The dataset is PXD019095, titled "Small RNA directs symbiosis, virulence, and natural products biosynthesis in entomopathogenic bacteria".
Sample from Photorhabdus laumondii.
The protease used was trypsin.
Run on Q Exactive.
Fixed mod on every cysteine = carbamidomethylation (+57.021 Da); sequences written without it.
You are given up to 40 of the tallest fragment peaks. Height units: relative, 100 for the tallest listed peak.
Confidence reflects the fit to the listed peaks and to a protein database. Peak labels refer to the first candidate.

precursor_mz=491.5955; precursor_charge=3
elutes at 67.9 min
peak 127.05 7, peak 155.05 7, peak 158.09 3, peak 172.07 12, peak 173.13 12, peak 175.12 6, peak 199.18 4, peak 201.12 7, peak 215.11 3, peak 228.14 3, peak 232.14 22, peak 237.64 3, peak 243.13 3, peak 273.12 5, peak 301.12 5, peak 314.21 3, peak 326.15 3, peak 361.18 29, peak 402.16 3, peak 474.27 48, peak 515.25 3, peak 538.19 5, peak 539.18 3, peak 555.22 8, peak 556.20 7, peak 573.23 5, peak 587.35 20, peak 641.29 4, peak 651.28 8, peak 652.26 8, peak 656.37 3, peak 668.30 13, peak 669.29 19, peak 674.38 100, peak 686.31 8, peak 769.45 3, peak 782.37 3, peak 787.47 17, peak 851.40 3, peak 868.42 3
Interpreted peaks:
m/z 175.12: y1 +R
m/z 232.14: y2 +G
m/z 361.18: y3 +E
m/z 474.27: y4 +L
m/z 237.64: y4^2+
m/z 587.35: y5 +L
m/z 674.38: y6 +S
m/z 787.47: y7 +L
m/z 172.07: b2 +GN
m/z 273.12: b3 +T
m/z 573.23: b6 +GEN
m/z 686.31: b7 +L
m/z 158.09: y1-17
m/z 215.11: y2-17
m/z 656.37: y6-18
m/z 769.45: y7-18
m/z 155.05: b2-17
m/z 555.22: b6-18
m/z 556.20: b6-17
m/z 668.30: b7-18
m/z 669.29: b7-17
m/z 782.37: b8-17
m/z 868.42: b9-18
m/z 173.13: internal LS-28
m/z 201.12: internal LS
m/z 228.14: internal NL
m/z 243.13: internal LE
m/z 301.12: internal GEN
m/z 314.21: internal LLS
m/z 402.16: internal NTGE
Interpretation: GNTGENLLSLLEGR
Estimated probability: 0.99
Mods: none
Chemical formula: C61H105N19O23
Calculated monoisotopic mass: 1471.7631 Da
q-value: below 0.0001
Stretches of unproven order: G1-N2, G4-N6